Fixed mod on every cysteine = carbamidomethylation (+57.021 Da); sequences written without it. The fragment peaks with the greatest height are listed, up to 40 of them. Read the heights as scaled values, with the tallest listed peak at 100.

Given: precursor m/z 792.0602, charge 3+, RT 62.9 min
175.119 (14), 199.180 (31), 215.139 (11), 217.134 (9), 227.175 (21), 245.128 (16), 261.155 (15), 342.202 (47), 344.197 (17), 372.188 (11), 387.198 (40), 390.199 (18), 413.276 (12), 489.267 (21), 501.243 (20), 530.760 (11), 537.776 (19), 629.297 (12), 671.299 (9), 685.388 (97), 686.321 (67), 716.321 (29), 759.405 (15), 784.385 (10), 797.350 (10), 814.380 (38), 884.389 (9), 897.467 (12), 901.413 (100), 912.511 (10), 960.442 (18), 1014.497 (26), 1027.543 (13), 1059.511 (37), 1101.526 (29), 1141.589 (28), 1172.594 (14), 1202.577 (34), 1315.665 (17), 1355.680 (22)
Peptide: AKDDGTQPFVLTSLSQGQNPDR (confidence 99%)
Mods: none | Elemental formula: C100H160N30O37 | Theoretical neutral mass: 2373.1561 Da | Mass error: +1.1 ppm | Bond coverage: 13 of 21 | Protein's organism: Homo sapiens | Stretches of unproven order: A1-Q7, P8-F9, P20-D21
Peaks accounted for: 175.119 = y1; 387.198 = y3; 501.243 = y4; 629.297 = y5; 686.321 = y6; 814.380 = y7; 901.413 = y8; 1014.497 = y9; 1101.526 = y10; 1202.577 = y11; 1315.665 = y12; 716.321 = b7; 960.442 = b9; 1059.511 = b10; 1172.594 = b11; 797.350 = y7-NH3; 884.389 = y8-NH3; 215.139 = LT internal; 217.134 = PF-CO internal; 245.128 = PF internal; 344.197 = PFV internal

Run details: The sample was taken from Homo sapiens. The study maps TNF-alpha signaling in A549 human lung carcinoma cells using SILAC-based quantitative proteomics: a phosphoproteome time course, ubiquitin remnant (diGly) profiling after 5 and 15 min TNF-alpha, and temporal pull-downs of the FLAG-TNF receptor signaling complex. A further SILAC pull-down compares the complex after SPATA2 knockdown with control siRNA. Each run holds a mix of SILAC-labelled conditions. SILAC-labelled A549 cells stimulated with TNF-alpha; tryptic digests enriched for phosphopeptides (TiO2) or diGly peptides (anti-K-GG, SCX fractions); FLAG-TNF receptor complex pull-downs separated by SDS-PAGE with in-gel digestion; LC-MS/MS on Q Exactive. Sample details: strain: A549; material: cells; treatment: TNF-alpha; extract: FLAG-TNF receptor complex pull-down, in-gel digestion; method: SILAC labelling; fraction: 2. enzyme=trypsin. Fragmentation used: HCD.